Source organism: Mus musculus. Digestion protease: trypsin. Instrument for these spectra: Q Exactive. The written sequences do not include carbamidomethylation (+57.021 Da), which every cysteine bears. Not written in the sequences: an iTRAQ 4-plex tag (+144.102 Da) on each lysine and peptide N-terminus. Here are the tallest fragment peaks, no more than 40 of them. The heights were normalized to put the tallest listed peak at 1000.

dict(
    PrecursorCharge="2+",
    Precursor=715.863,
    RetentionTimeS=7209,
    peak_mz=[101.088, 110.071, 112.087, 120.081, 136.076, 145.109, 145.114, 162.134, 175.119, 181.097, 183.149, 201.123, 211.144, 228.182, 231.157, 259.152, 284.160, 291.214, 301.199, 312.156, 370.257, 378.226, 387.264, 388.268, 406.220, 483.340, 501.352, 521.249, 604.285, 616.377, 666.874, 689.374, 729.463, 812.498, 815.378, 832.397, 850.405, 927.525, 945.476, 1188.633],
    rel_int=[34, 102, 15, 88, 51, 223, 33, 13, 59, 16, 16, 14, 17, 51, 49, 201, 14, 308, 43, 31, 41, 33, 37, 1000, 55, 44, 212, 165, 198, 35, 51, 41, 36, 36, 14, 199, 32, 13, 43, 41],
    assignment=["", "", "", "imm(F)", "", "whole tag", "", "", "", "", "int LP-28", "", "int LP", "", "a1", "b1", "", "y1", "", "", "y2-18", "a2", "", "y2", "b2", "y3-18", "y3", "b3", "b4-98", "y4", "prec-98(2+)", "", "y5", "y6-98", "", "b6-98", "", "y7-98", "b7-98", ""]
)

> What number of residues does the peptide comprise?
A total of 9 residues.

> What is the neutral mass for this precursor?
1429.711 Da, which is the difference m/z − 1.00728 multiplied by 2.

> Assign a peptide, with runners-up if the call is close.
NFDT[+79.9663]LDLPK (near certain, 99%)

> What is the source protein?
Splicing regulator ARVCF (Arvcf, P98203), residues 640 to 648.

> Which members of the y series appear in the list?
y1, y2, y3, y4 and y5.

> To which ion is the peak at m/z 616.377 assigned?
m/z 616.377 is assigned as y4, that is, the last 4 residues (DLPK), charge 1+.